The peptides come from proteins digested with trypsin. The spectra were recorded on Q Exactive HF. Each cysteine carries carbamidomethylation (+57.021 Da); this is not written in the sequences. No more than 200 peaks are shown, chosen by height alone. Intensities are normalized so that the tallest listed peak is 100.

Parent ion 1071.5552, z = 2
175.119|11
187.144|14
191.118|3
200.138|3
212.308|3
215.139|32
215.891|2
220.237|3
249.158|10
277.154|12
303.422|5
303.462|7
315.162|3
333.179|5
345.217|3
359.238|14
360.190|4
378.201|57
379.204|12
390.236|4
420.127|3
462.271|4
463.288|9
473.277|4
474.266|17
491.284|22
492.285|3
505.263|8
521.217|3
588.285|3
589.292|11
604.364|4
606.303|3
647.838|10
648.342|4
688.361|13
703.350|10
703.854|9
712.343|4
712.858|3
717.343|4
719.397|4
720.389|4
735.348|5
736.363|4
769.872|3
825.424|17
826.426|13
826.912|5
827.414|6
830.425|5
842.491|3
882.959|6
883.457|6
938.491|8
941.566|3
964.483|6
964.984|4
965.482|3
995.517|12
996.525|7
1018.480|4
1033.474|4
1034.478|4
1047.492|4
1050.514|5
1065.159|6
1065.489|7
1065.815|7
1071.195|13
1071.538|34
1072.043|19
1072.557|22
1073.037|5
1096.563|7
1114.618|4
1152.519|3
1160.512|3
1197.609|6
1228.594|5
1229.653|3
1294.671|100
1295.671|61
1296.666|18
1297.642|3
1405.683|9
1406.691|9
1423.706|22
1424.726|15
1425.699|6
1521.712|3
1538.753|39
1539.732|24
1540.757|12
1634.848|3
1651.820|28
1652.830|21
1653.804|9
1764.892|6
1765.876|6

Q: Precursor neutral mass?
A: 2141.096 Da. Working: subtract the proton mass 1.00728 from the m/z, then multiply by 2.

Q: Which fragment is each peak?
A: 175.12 [y1] | 359.24 [y3] | 474.27 [y4] | 589.29 [y5] | 688.36 [y6] | 825.42 [y7] | 938.49 [y8] | 995.52 [y9] | 1096.56 [y10] | 1197.61 [y11] | 1294.67 [y12] | 647.84 [y12++] | 1423.71 [y13] | 1538.75 [y14] | 769.87 [y14++] | 1651.82 [y15] | 1764.89 [y16] | 882.96 [y16++] | 964.48 [y17++] | 215.14 [b2] | 378.20 [b3] | 491.28 [b4] | 604.36 [b5] | 719.40 [b6] | 1405.68 [y13-H2O] | 703.35 [y13-H2O++] | 1521.71 [y14-NH3] | 360.19 [b3-H2O] | 473.28 [b4-H2O] | 830.43 [b7-H2O] | 187.14 [a2] | 463.29 [a4] | 249.16 [int LY-CO] | 277.15 [int LY] | 390.24 [int LYI] | 505.26 [int YILD] | 379.20 [b3 13C] | 492.29 [b4 13C] | 648.34 [y12++ 13C] | 703.85 [y13-H2O++ 13C] | 826.43 [y7 13C] | 883.46 [y16++ 13C] | 964.98 [y17++ 13C] | 965.48 [y17++ 13C2] | 996.53 [y9 13C] | 1295.67 [y12 13C] | 1296.67 [y12 13C2] | 1406.69 [y13-H2O 13C] | 1652.83 [y15 13C]

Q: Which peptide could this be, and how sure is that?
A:
#1 TLYILDEPTTGLHVDDIAR | very high

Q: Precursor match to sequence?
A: The calculated value is m/z 1071.5575, and the resulting error is -2.1 ppm.

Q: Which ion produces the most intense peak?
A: The peak at m/z 1294.671 comes from y12, that is, the last 12 residues (PTTGLHVDDIAR), charge 1+.

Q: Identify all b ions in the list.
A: b2, b3, b4, b5 and b6.